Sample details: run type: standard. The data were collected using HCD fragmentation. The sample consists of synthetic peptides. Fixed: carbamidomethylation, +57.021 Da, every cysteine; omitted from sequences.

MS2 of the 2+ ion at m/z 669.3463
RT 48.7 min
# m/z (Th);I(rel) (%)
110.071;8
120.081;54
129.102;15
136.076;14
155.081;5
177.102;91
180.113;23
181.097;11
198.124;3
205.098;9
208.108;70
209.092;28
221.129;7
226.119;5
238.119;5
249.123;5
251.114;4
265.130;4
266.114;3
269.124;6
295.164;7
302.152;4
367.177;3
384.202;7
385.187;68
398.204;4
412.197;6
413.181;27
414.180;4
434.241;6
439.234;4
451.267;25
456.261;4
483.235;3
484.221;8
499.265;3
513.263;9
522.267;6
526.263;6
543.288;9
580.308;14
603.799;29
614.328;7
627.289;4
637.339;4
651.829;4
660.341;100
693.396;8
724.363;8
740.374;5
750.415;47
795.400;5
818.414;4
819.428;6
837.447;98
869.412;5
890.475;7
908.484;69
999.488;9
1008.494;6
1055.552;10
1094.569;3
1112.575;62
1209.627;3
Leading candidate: QPGFASGLERYL
Chance of being right: 99%
Next best: none in contention
PTMs: none | Formula: C61H92N16O18 | Theoretical neutral mass: 1336.6776 Da | Share of listed intensity explained: 78% | Measured neutral mass: 1336.678 Da
Fragment ions: 120.081 [Imm-F], 136.076 [Imm-Y], 155.081 [internal PG], 177.102 [internal GF-CO], 198.124 [a2], 205.098 [internal GF], 208.108 [b2-H2O], 209.092 [b2-NH3], 226.119 [b2], 265.130 [b3-H2O], 266.114 [b3-NH3], 295.164 [y2], 302.152 [internal PGF], 412.197 [b4-H2O], 413.181 [b4-NH3], 434.241 [y3-NH3], 451.267 [y3], 483.235 [b5-H2O], 484.221 [b5-NH3], 513.263 [b10-H2O++], 522.267 [b10++], 580.308 [y4], 603.799 [b11++], 627.289 [b7-H2O], 660.341 [parent-H2O++], 693.396 [y5], 740.374 [b8-H2O], 750.415 [y6], 819.428 [y7-H2O], 837.447 [y7], 869.412 [b9-H2O], 890.475 [y8-H2O], 908.484 [y8], 1055.552 [y9], 1094.569 [y10-H2O], 1112.575 [y10], 1209.627 [y11]